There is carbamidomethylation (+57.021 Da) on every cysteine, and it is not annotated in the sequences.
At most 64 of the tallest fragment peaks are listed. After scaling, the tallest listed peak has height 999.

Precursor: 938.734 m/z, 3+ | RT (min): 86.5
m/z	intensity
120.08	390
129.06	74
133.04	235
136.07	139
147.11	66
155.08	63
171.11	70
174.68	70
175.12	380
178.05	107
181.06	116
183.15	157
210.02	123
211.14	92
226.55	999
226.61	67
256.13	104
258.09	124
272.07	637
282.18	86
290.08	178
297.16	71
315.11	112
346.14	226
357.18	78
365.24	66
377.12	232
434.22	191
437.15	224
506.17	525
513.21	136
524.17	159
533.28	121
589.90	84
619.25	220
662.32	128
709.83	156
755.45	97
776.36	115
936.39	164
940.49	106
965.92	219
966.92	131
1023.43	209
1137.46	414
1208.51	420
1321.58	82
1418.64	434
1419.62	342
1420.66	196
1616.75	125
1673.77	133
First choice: [Acetyl]-SCFSLCSPCGPTPLANSCNEVCVR (0.99)
Elemental formula: C113H180N34O40S5 | Explained intensity: 65% | Bond coverage: 17 of 23 | Precursor neutral mass: 2813.180 Da | Order not fixed by the main ion series: S1-C2, L5-S7, P8-C9, P11-T12, C22-V23
Fragment assignments: {"175.12": "y1", "434.22": "y3", "533.28": "y4", "662.32": "y5", "776.36": "y6", "936.39": "y7", "1023.43": "y8", "1137.46": "y9", "1208.51": "y10", "1321.58": "y11", "1418.64": "y12", "709.83": "y12(2+)", "1616.75": "y14", "1673.77": "y15", "965.92": "y17(2+)", "290.08": "b2", "437.15": "b3", "524.17": "b4", "272.07": "b2-H2O", "506.17": "b4-H2O", "619.25": "b5-H2O", "155.08": "GP internal", "183.15": "PL-CO internal", "211.14": "PL internal", "256.13": "GPT internal", "258.09": "PC internal", "282.18": "PLA internal", "315.11": "PCG internal", "120.08": "immonium F", "133.04": "immonium C(cam)"}

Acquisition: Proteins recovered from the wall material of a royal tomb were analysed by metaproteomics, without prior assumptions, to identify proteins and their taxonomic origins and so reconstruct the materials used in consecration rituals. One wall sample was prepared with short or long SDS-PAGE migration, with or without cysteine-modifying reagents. Experimental condition: material: tomb wall material. The enzyme used for digestion was trypsin. Note that the instrument was Orbitrap Exploris 480.